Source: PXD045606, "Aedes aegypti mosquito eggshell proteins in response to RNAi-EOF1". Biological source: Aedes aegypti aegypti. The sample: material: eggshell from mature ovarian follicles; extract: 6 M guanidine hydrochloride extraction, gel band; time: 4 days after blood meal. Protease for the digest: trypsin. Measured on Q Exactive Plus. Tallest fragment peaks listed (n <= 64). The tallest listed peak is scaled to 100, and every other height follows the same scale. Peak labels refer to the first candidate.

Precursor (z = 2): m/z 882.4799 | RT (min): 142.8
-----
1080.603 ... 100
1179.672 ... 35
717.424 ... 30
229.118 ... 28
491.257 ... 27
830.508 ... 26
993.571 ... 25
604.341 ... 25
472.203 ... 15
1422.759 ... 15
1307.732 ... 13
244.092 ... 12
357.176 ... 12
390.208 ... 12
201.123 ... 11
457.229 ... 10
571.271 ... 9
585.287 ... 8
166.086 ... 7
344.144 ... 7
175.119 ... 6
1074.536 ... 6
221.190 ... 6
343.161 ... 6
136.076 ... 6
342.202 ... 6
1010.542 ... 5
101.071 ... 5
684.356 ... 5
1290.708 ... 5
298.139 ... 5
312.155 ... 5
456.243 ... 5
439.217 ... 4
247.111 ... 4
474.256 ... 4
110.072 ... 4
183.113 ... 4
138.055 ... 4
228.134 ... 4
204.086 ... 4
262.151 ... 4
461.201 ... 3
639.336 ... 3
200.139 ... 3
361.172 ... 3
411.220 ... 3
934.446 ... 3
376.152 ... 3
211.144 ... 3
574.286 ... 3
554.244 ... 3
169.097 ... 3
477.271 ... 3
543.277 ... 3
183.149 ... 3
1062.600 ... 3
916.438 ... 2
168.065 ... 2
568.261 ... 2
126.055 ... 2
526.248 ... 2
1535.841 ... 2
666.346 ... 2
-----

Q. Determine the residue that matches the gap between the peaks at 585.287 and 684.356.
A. The separation is 99.069, consistent with valine (V) at residue mass 99.068.

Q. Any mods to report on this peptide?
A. No.

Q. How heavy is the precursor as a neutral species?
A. The m/z less the proton mass (1.00728), all multiplied by 2, is 1762.945 Da.

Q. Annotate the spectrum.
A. immonium Q = 101.071 | immonium Y = 136.076 | y1 = 175.119 | internal QV-CO = 200.139 | a2 = 201.123 | internal QV = 228.134 | b2 = 229.118 | internal DQ = 244.092 | y2 = 262.151 | b3 = 342.202 | internal DQV = 343.161 | internal DLD = 344.144 | internal LDQ = 357.176 | y4 = 390.208 | b4-H2O = 439.217 | internal LDQV = 456.243 | b4 = 457.229 | internal DLDQ = 472.203 | internal SYLL = 477.271 | y5 = 491.257 | b5-NH3 = 568.261 | b5 = 585.287 | y6 = 604.341 | b6-H2O = 666.346 | b6 = 684.356 | y7 = 717.424 | y8 = 830.508 | b8-H2O = 916.438 | b8 = 934.446 | y9 = 993.571 | y10-H2O = 1062.600 | y10 = 1080.603 | y11 = 1179.672 | y12-NH3 = 1290.708 | y12 = 1307.732 | y13 = 1422.759 | y14 = 1535.841

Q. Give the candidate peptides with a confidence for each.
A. IDLDQVSYLLITGASR
Conf.: very strong
Alternatives: none